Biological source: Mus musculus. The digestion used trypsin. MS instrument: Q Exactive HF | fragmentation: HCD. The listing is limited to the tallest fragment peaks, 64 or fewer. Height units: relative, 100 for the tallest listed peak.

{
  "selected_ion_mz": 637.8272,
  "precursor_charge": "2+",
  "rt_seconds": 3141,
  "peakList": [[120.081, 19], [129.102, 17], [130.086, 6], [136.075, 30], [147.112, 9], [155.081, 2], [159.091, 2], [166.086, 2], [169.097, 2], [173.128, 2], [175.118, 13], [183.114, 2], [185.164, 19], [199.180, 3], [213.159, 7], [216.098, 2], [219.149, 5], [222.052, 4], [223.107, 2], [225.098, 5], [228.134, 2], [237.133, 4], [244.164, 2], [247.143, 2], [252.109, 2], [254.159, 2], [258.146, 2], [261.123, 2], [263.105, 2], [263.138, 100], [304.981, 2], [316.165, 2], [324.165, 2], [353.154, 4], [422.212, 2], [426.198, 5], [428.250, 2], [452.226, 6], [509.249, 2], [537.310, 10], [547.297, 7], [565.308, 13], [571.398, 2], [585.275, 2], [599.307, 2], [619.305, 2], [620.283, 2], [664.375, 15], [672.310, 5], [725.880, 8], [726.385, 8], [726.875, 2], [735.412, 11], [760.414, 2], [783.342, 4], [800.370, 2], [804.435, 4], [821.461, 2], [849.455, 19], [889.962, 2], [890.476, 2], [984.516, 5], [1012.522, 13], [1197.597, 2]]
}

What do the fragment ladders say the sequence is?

Converting the precursor at m/z 637.8272 (2+) to neutral mass gives 1273.640 Da.

y ladder from the C-terminus, baseline water + proton = 19.018:
y1 166.086: +147.068 = F
y2 263.138: +97.052 = P
y3 426.198: +163.060 = Y
Whole peptide (MH+) minus the last y ion: 848.45 = an unresolved gap

Series: b; read from: N-terminus; start: a proton (1.007):
b2 213.159: +212.152 = a gap (could be L/I + V, in either order)
b4 428.250: +215.091 = a gap (could be N + T, or Q + S, in either order)
b5 565.308: +137.058 = H
b6 664.375: +99.067 = V
b7 735.412: +71.037 = A
b8 849.455: +114.043 = N
b9 1012.522: +163.067 = Y
End of the b ladder to MH+ - H2O: 244.11 = a gap (could be F + P, or L/I + M, in either order)

Reading, N- to C-terminus: {212.152}{215.091}HVANYPF (unresolved stretches are given as masses).

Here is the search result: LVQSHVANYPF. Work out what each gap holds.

Gap 212.152 -> LV (212.152)
Gap 215.091 -> QS (215.091)
Whole peptide: calculated 1273.646 Da, measured 1273.640.

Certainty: 0.99
Ion assignments:
ion	m/z
y2	263.14
Imm-Y	136.08
b8	849.46
a2	185.16
Imm-F	120.08
b6	664.38
b9	1012.52
b5	565.31
b7	735.41
a5	537.31
b5-H2O	547.30
b2	213.16
internal VQSH	452.23
internal SH	225.10
y3	426.20
internal HV	237.13
internal QSH	353.15
internal SHV	324.17
y1	166.09
internal YP	261.12
b4	428.25
a8	821.46
internal QS	216.10
internal VQ	228.13
internal HVAN	422.21